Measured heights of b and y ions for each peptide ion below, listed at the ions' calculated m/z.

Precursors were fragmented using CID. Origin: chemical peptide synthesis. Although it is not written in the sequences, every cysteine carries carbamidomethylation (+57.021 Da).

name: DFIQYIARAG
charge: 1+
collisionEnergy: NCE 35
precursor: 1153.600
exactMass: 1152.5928
mz: [376.187,487.299,504.245,650.362,667.309,778.421,780.393,851.430,891.505,1007.531,1038.573,1078.568]
i: [1.0,2.0,2.0,5.0,7.0,2.0,3.0,2.0,2.0,21.0,100.0,15.0]
assignment: ["b3","y5","b4","y6","b5","y7","b6","b7","y8","b8","y9","b9"]

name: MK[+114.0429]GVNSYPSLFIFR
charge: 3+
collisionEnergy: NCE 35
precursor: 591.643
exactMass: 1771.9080
mz: [322.187,348.216,366.179,374.186,431.207,435.271,440.258,447.711,496.237,521.790,530.276,539.753,565.306,582.340,644.318,669.829,695.424,726.371,731.350,782.456,799.905,879.509,894.414]
i: [5.0,2.0,1.0,1.0,11.0,8.0,100.0,29.0,3.0,6.0,2.0,3.0,4.0,23.0,4.0,5.0,5.0,6.0,17.0,7.0,1.0,89.0,40.0]
assignment: ["y2","y5++","b6++","b2","b3","y3","y7++","b7++","b8++","y8++","b4","b9++","y9++","y4","b5","b11++","y5","b12++","b6","y6","b13++","y7","b7"]

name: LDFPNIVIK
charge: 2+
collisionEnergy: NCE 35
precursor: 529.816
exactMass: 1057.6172
mz: [229.118,260.197,342.226,359.265,376.187,415.760,472.349,473.239,586.392,587.282,683.445,700.366,799.435,830.513,912.519,945.540]
i: [25.0,5.0,2.0,8.0,18.0,100.0,2.0,4.0,6.0,2.0,74.0,3.0,4.0,63.0,7.0,9.0]
assignment: ["b2","y2","y6++","y3","b3","y7++","y4","b4","y5","b5","y6","b6","b7","y7","b8","y8"]

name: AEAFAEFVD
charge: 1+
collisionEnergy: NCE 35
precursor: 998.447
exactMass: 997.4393
mz: [419.193,490.230,509.224,580.261,619.272,727.330,766.341,798.367,865.409]
i: [4.0,2.0,2.0,2.0,14.0,15.0,39.0,3.0,100.0]
assignment: ["b4","b5","y4","y5","b6","y6","b7","y7","b8"]

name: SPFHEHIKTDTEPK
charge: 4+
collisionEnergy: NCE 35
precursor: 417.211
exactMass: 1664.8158
mz: [147.113,185.092,235.113,244.166,299.635,326.171,332.160,345.669,356.861,359.854,368.164,373.208,398.196,399.875,409.716,424.706,431.879,445.561,466.258,469.219,474.256,474.893,488.754,494.584,507.244,526.935,534.788,539.277,589.283,596.791,598.262,599.309,647.315,667.839,690.330,711.836,735.321]
i: [2.1,6.4,2.1,41.5,1.1,2.1,2.1,3.2,4.3,2.1,6.4,1.1,28.7,4.3,4.3,2.1,4.3,26.6,33.0,35.1,5.3,47.9,17.0,100.0,5.3,55.3,2.1,2.1,1.1,7.4,2.1,4.3,7.4,7.4,2.1,4.3,2.1]
assignment: ["y1","b2","b4++","y2","b5++","b8+++","b3","y6++","y9+++","b9+++","b6++","y3","b10+++","y10+++","y7++","b7++","b11+++","y11+++","y8++","b4","y4","b12+++","b8++","y12+++","b13+++","y13+++","y9++","b9++","y5","b10++","b5","y10++","b11++","y11++","y6","b12++","b6"]